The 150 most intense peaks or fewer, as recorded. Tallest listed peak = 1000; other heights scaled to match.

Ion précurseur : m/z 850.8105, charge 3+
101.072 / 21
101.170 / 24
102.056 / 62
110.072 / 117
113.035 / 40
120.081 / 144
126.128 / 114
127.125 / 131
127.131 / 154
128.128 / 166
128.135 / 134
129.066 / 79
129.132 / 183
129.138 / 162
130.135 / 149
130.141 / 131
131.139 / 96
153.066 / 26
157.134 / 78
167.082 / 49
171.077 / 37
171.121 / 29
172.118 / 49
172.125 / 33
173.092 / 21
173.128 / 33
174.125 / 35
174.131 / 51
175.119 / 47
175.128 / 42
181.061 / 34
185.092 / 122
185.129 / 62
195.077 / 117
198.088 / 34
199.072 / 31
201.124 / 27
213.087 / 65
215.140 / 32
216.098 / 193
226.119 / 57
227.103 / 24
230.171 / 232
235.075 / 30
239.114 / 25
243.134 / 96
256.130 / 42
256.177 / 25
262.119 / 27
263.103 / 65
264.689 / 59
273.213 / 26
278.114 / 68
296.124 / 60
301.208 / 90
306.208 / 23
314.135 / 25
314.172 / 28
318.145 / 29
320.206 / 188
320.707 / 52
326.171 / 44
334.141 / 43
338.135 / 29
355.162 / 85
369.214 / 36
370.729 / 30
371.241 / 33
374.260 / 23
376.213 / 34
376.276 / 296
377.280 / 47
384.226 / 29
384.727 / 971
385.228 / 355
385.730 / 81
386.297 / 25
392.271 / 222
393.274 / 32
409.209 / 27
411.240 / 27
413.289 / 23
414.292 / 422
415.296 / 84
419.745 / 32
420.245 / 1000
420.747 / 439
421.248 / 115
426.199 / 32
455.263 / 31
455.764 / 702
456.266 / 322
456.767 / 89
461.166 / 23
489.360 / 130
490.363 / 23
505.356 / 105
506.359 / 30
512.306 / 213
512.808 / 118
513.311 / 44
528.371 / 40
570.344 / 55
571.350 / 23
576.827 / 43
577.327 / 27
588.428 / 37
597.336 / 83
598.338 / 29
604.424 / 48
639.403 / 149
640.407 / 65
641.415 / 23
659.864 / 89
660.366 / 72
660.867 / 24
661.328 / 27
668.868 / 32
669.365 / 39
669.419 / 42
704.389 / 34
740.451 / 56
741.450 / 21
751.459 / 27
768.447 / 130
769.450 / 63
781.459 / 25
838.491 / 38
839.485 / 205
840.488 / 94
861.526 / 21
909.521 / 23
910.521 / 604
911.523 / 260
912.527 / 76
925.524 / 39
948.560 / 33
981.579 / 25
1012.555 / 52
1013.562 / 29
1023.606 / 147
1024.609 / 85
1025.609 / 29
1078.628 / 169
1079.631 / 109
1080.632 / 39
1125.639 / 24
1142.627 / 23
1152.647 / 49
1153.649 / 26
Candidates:
#1 [+229.1629]-ALPQEAAIETTAISSSM[+31.9898]VIK[+229.1629] - probable, 90%
Calculated mass: 2549.4028 Da | Precursor mass error: +2.7 ppm | Share of listed intensity explained: 38% | Backbone bonds with an ion: 16 of 19 | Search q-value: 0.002 | Organism: Mus musculus | Residues whose order the peaks leave open: P3-Q4, T10-A12
Assigned peaks: {"376.276": "y1", "489.360": "y2", "588.428": "y3", "751.459": "y4", "838.491": "y5", "419.745": "y5(2+)", "925.524": "y6", "1012.555": "y7", "1125.639": "y8", "301.208": "b1", "414.292": "b2", "639.403": "b4", "768.447": "b5", "839.485": "b6", "910.521": "b7", "1023.606": "b8", "1152.647": "b9", "411.240": "y5-NH3(2+)", "273.213": "a1", "386.297": "a2", "740.451": "a5", "314.172": "int. AIE", "355.162": "int. PQE", "426.199": "int. PQEA", "101.072": "Q immonium", "102.056": "E immonium", "230.171": "intact tag", "126.128": "reporter ion", "127.125": "reporter ion", "127.131": "reporter ion", "128.128": "reporter ion", "128.135": "reporter ion", "129.132": "reporter ion", "129.138": "reporter ion", "130.135": "reporter ion", "130.141": "reporter ion", "131.139": "reporter ion", "377.280": "y1 13C", "415.296": "b2 13C", "490.363": "y2 13C", "640.407": "b4 13C", "641.415": "b4 13C2", "741.450": "a5 13C", "769.450": "b5 13C", "840.488": "b6 13C", "911.523": "b7 13C", "912.527": "b7 13C2", "1013.562": "y7 13C", "1024.609": "b8 13C", "1025.609": "b8 13C2", "1153.649": "b9 13C"}

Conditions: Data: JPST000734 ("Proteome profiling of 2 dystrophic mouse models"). Organism(s): Mus musculus. The sample: strain: C57BL/6 background; material: tibialis anterior muscle; health: mixed: healthy and Duchenne muscular dystrophy models; time: 16 weeks of age; multiplexed genotypes: wild type, mdx, mdx52 (3 mice each); fraction: IEF fraction 53. The proteins were cleaved with trypsin. Mass spectrometer: Q Exactive. Fragmentation method: HCD.